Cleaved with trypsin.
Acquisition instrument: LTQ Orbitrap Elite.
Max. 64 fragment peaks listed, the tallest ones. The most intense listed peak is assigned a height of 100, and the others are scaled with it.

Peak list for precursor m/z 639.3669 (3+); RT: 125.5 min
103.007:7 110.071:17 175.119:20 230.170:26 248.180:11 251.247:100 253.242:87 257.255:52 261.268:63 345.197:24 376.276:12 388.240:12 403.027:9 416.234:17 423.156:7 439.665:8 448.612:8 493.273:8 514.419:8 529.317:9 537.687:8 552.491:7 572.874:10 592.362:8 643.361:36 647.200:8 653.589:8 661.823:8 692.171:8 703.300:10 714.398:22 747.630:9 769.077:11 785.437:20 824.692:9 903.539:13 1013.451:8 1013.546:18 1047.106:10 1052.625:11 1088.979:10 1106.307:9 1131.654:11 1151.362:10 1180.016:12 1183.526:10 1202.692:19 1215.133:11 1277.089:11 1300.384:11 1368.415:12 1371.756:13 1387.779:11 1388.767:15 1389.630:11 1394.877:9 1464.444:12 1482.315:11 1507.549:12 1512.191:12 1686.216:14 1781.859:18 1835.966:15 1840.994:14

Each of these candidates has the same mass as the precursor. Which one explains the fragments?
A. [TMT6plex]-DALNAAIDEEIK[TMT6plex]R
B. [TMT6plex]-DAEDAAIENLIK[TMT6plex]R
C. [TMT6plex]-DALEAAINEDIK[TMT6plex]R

A ([TMT6plex]-DALNAAIDEEIK[TMT6plex]R). Matches among the b and y ions: 12 for A, 3 for B and 5 for C.

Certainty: secure, 99%
Fragment annotation: 643.361 -> b4, 230.170 -> tag ion, 345.197 -> b1, 714.398 -> b5, 785.437 -> b6, 175.119 -> y1, 1202.692 -> y8, 1013.546 -> b8, 416.234 -> b2, 903.539 -> y5, 388.240 -> a2, 1387.779 -> y10, 1131.654 -> y7, 529.317 -> b3